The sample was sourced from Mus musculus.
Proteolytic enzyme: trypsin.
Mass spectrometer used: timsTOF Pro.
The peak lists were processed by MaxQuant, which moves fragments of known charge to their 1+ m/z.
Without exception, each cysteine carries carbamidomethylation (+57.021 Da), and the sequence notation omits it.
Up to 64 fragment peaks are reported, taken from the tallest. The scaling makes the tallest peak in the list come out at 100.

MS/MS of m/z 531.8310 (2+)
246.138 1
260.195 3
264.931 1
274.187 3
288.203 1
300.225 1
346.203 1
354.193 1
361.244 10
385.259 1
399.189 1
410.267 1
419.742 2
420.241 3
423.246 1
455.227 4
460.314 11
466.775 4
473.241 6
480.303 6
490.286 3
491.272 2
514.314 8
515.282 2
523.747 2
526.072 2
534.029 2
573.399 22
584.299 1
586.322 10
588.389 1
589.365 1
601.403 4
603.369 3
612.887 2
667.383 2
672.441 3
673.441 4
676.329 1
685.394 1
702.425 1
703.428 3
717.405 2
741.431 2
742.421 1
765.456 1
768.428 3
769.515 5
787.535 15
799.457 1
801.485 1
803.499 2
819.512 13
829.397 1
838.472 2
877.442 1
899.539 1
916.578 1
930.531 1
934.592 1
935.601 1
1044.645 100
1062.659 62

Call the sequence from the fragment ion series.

Taking the precursor at m/z 531.8310 with its charge of 2+, we get a neutral mass of 1061.647 Da.

y series, read from the C-terminus, starting from water plus a proton (19.018):
y2 260.195: +241.177 = a gap that fits K + L/I (order open)
y3 361.244: +101.049 = T
y4 460.314: +99.070 = V
y5 573.399: +113.085 = L/I
y? 787.535: +214.136 = a gap that fits L/I + T (order open)
y? 934.592: +147.057 = F
From the final y ion to the full peptide (MH+): 128.06 = Q

These singly charged ions give only part of the sequence: QF[gap 214.136]LVT[gap 241.177]. Each L may be isoleucine.

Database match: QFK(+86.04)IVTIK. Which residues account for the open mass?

The gap of 214.136 is K(+86.04), calculated 214.132.
The gap of 241.177 is IK, calculated 241.179.
The whole peptide comes to 1061.648 Da, against 1061.647 measured.

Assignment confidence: 90%
Explained peaks: y2 260.195; y3 361.244; y6-H2O²⁺ 385.259; y4 460.314; b3-NH3 473.241; y5 573.399; b4-NH3 586.322; b5-NH3 685.394; b5 702.425; y6-H2O 769.515; y6 787.535; b7-NH3 899.539; y7-H2O 916.578; y7 934.592; y7 isotope 935.601; parent 1062.659